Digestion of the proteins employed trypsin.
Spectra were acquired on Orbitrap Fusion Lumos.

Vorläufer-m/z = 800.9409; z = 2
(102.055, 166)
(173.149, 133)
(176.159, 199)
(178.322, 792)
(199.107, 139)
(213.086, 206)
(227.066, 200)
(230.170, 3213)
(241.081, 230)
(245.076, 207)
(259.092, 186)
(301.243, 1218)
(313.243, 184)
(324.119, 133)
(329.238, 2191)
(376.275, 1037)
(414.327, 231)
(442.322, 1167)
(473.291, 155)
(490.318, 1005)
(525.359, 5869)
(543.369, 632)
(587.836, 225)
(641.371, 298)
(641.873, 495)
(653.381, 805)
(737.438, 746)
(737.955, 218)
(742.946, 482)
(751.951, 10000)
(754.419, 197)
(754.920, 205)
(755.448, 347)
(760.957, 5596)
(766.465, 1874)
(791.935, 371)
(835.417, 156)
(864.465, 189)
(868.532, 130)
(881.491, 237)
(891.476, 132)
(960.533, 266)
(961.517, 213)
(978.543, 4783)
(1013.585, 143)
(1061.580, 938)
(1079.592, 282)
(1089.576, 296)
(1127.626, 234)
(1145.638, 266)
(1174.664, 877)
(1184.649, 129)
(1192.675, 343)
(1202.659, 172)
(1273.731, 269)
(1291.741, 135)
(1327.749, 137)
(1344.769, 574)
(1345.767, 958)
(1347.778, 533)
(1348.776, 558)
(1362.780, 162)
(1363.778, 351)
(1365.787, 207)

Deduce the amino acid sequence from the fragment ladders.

The neutral mass is 1599.867 Da for the 2+ precursor at m/z 800.9409.

y ladder, read from the C-terminal end, beginning with water plus a proton (19.018):
y1 376.275: +357.257 = K(+229.16)
y2 490.318: +114.043 = N
y3 653.381: +163.063 = Y
y4 766.465: +113.084 = L/I
y5 881.491: +115.026 = D
y6 978.543: +97.052 = P
End of the y ladder to MH+: 622.33 = an unassigned stretch

b series read N-terminus first; origin at a proton (1.007):
b1 329.238: +328.231 = V with the terminal +229.16
b2 442.322: +113.084 = L/I
b(n) 835.417: +393.095 = an unassigned stretch

Joining the ladders at b 442.322 and y 978.543: 181.02 = T(+79.97)

Answer: the peptide is (+229.16)-VLT(+79.97)PDLYNK(+229.16), with calculated mass 1599.868 Da. Note that the steps do not separate L from I.

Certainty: high, 99%
Annotation: 376.275: y1, 490.318: y2, 653.381: y3, 766.465: y4, 881.491: y5, 978.543: y6, 329.238: b1, 442.322: b2, 835.417: b5, 473.291: y2-NH3, 864.465: y5-NH3, 960.533: y6-H2O, 961.517: y6-NH3, 1061.580: y7-H3PO4, 1174.664: y8-H3PO4, 587.836: y8-H3PO4 2+, 525.359: b3-H3PO4, 737.438: b5-H3PO4, 1013.585: b7-H3PO4, 1127.626: b8-H3PO4, 301.243: a1, 414.327: a2, 751.951: p-H3PO4 2+, 791.935: p-H2O 2+, 213.086: internal-PD, 230.170: cleaved tag